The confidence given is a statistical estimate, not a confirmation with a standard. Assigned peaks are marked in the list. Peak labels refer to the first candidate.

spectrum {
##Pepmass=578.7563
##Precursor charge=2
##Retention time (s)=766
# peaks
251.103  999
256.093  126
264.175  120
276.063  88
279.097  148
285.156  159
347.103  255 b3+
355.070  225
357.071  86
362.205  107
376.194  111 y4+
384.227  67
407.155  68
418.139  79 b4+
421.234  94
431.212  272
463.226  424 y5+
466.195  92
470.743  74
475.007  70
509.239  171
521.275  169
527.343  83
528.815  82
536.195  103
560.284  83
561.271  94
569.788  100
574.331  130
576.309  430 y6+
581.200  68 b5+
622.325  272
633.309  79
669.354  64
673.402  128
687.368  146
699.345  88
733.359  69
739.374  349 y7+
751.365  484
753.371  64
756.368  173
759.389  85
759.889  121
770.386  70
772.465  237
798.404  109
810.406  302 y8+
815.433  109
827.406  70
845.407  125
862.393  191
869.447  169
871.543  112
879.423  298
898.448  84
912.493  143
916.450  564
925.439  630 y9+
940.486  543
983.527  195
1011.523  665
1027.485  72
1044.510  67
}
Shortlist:
1) AC[Carbamidomethyl]DAYLSGGRS (0.99)
Modifications: carbamidomethylation on C2
Molecular formula: C46H73N15O18S
Monoisotopic mass: 1155.4979 Da
Precursor mass error: +0.2 ppm
Backbone bonds with an ion: 6 of 10
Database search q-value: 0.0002
Protein: Glutamate synthase, small subunit (MXAN_3918, Q1D5H5)
Organism: Myxococcus xanthus
Neutral mass: 1155.498 Da
Specificity: one end was not made by the enzyme

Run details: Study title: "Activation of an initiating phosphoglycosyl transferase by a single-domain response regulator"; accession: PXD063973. The sample material stems from Myxococcus xanthus DK 1622. Sample details: strain: DK1622 background; material: cells. The digestion used trypsin. Instrument: Orbitrap Exploris 480, HCD.